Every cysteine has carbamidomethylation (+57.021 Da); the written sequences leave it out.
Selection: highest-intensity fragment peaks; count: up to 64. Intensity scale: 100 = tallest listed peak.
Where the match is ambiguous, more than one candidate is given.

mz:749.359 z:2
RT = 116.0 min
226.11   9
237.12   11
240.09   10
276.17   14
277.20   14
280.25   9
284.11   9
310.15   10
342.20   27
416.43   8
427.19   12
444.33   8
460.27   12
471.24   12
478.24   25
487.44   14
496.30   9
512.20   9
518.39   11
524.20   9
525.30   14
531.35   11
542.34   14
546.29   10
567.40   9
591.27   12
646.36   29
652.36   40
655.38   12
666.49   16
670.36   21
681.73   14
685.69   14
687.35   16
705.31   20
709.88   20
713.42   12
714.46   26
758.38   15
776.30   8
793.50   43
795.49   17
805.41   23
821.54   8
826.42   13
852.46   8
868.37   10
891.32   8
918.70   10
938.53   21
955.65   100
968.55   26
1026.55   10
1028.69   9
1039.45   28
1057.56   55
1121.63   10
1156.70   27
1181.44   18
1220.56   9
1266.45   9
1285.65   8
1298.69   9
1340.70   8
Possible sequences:
#1 FGHVTYFWNGNR (confident)
Modified residues: none
Chemical formula: C71H92N20O17
Calculated monoisotopic mass: 1496.6949 Da
Intensity explained: 24%
Order not shown by the fragments: F1-H3, N9-R12
Ions assigned: 342.20 b3; 460.27 y4; 542.34 b5; 646.36 y5; 687.35 b6-H2O; 705.31 b6; 793.50 y6; 852.46 b7; 1057.56 y8; 1156.70 y9

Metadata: The analysed material came from Leishmania donovani. The proteins were cleaved with trypsin. MS instrument: LTQ Orbitrap Velos. Fragment tolerance: 0.5 m/z.